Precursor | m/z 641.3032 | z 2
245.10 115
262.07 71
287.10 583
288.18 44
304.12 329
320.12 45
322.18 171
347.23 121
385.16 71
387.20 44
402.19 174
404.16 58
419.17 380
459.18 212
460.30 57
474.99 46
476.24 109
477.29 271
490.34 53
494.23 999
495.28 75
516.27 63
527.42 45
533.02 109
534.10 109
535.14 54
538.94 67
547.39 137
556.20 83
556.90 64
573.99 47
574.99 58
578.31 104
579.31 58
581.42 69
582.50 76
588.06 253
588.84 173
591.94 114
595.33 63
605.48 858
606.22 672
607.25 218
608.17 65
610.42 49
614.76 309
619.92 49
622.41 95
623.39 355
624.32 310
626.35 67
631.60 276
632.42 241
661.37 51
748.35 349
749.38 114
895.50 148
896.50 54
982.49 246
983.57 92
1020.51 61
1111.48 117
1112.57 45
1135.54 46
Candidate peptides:
#1 VAESFSQEAADK [0.99]
Modified residues: none
Elemental formula: C54H84N14O22
Monoisotopic mass: 1280.5885 Da
Error: +2.6 ppm
Matched intensity: 19%
Cleavages seen: 9 of 11
From protein: Triosephosphate isomerase (tpiA, P27876)
Measured neutral mass: 1280.592 Da
Peptide ends: one end was not made by the enzyme
Order not shown by the fragments: Q7-E8
Explained peaks: 245.10 [y2-NH3], 262.07 [y2], 322.18 [y6-H2O 2+], 404.16 [y4], 534.10 [b5], 547.39 [y10-H2O 2+], 556.20 [y10 2+], 591.94 [y11 2+], 661.37 [y6], 748.35 [y7], 895.50 [y8], 896.50 [y8 iso1], 982.49 [y9], 983.57 [y9 iso1], 1020.51 [b10], 1111.48 [y10], 1112.57 [y10 iso1], 1135.54 [b11]

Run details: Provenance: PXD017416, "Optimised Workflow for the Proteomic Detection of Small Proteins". The sample was taken from Bacillus subtilis subsp. subtilis str. 168. Sample details: strain: 168 trp+; material: cells (intracellular proteins); extract: Lys-C digest; method: LTQ Orbitrap Elite, CID. Fragmentation was carried out by CID. Fragment m/z values are accurate only to about 0.5.